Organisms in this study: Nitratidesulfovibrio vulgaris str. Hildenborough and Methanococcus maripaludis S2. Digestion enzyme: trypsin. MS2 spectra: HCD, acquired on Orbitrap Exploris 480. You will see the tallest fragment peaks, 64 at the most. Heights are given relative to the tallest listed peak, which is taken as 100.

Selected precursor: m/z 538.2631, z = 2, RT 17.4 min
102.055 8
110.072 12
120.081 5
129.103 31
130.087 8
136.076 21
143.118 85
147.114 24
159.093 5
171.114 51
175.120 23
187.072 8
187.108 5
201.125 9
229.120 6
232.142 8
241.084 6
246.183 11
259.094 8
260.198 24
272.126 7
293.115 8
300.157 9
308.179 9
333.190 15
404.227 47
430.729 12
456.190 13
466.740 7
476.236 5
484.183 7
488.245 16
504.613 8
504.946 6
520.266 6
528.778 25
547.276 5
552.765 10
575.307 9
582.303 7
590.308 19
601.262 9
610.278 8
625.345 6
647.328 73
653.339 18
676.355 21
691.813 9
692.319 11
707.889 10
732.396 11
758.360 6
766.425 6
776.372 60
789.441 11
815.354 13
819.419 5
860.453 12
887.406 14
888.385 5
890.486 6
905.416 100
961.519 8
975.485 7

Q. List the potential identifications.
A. AVEEGWATGR
Confidence: very strong
Other contenders: none

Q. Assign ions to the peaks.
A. 905.42 y8+, 143.12 a2+, 647.33 y6+, 776.37 y7+, 171.11 b2+, 404.23 y4+, 175.12 y1+, 590.31 y5+, 333.19 y3+, 887.41 y8-H2O+, 300.16 b3+, 201.13 int(VE-CO), 102.06 imm E, 232.14 y2+, 259.09 int(EE), 241.08 int(EE-H2O), 758.36 y7-H2O+, 229.12 int(VE), 888.39 y8-NH3+, 159.09 imm W
Probably mixed in: EGVITVEEAK (2+), giving 147.11 y1+, 187.07 b2+, 476.24 y4+, 575.31 y5+, 676.36 y6+, 789.44 y7+